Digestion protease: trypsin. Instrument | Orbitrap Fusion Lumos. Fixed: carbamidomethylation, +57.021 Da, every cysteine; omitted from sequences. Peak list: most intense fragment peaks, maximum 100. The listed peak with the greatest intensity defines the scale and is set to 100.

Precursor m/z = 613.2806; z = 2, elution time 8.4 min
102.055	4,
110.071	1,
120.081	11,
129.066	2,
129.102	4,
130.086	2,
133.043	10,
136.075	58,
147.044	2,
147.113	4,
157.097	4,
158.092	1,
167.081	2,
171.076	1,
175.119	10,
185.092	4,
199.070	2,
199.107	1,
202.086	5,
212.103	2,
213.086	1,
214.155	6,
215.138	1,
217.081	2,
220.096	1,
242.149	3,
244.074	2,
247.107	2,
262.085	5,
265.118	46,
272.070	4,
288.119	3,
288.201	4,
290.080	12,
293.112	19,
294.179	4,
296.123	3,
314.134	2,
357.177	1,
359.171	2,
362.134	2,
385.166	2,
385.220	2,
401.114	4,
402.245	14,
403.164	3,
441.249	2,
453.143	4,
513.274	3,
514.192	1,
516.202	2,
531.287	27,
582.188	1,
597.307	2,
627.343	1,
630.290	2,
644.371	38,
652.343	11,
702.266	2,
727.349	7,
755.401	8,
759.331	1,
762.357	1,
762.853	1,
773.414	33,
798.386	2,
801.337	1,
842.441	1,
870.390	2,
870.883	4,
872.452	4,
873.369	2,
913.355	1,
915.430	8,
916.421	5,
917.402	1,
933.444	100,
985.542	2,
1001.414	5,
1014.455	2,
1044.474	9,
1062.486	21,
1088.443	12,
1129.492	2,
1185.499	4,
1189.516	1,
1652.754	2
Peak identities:
mz,ion
102.055,imm. E
133.043,imm. C(cam)
136.075,imm. Y
158.092,y1-NH3
175.119,y1
262.085,EC-CO internal
265.118,a2
272.070,EC-H2O internal
288.201,y2
290.080,EC internal
293.112,b2
357.177,LEN internal
385.220,y3-NH3
402.245,y3
403.164,CEL internal
453.143,b3
513.274,y4-H2O
531.287,y4
582.188,b4
627.343,y5-NH3
644.371,y5
755.401,y6-H2O
773.414,y6
915.430,y7-H2O
916.421,y7-NH3
933.444,y7
1044.474,y8-H2O
1062.486,y8
Top candidate: YECELENLR
Probability correct: 0.99
Modified residues: only the fixed ones
Theoretical neutral mass: 1224.5445 Da
Intensity explained: 73%
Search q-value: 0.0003
Measured neutral mass: 1224.547 Da